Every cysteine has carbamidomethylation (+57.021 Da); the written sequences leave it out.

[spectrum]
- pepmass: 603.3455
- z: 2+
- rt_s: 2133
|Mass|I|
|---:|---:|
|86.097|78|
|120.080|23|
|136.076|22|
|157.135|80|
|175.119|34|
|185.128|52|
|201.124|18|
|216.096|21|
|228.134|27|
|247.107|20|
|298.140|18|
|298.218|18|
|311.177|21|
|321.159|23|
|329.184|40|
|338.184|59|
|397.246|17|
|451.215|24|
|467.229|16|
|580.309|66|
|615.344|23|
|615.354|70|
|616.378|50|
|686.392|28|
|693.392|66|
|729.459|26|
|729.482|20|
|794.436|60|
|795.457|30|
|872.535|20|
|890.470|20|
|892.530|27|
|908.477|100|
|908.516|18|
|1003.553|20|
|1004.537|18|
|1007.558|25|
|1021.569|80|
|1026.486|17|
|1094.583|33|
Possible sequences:
- AILNTLIEYR [99%]
Modifications: none
Precursor mass error: -4.2 ppm
Intensity explained: 63%
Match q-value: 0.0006
Order taken from the database: A1-I2
Fragment matches: 86.097 -> L/I immonium; 136.076 -> Y immonium; 157.135 -> a2; 175.119 -> y1; 185.128 -> b2; 216.096 -> internal NT; 228.134 -> internal LN; 298.218 -> b3; 321.159 -> y2-NH3; 329.184 -> internal LNT; 338.184 -> y2; 467.229 -> y3; 580.309 -> y4; 693.392 -> y5; 794.436 -> y6; 890.470 -> y7-H2O; 908.477 -> y7; 1003.553 -> y8-H2O; 1004.537 -> y8-NH3; 1021.569 -> y8

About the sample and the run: Species sampled: Schistosoma haematobium. First in-depth proteomic characterisation of Schistosoma haematobium extracts that interact with the host: adult excretory/secretory products, adult tegument, egg excretory/secretory products and soluble egg antigens. Adult ES, tegument and egg ES were fractionated by OFFGEL electrophoresis into 24 fractions per replicate, while soluble egg antigen samples were digested in solution; numbers of replicates differ between extracts. Experimental condition: run type: fraction series; strain: Egyptian strain; extract: OFFGEL fraction, trypsin digest; fraction: 10. Digestion: trypsin. Spectrometer: TripleTOF 5600.